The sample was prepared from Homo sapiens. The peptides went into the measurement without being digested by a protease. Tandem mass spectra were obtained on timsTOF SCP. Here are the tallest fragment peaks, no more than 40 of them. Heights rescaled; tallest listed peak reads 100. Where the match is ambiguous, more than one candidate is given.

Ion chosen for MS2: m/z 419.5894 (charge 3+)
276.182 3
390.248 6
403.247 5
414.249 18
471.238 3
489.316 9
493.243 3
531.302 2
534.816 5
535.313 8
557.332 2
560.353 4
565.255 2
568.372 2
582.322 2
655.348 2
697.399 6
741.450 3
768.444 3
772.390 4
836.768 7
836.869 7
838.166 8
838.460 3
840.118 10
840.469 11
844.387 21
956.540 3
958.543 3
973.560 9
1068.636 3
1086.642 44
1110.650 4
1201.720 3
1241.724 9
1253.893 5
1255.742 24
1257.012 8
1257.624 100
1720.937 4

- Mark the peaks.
  390.248 y3, 489.316 y4, 560.353 y5, 973.560 y8, 1086.642 y9, 697.399 b6, 768.444 b7, 1110.650 b10, 956.540 y8-NH3, 1068.636 y9-H2O, 534.816 y9-H2O++, 535.313 y9-NH3++, 414.249 AVSR internal

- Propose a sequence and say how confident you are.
  1. GLLRQEAVSRK - confident

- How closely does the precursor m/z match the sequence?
  The theoretical m/z is 419.5860, which gives an error of +8.2 ppm.

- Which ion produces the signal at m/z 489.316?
  The signal at m/z 489.316 corresponds to y4, namely the last 4 residues (VSRK), charge 1+.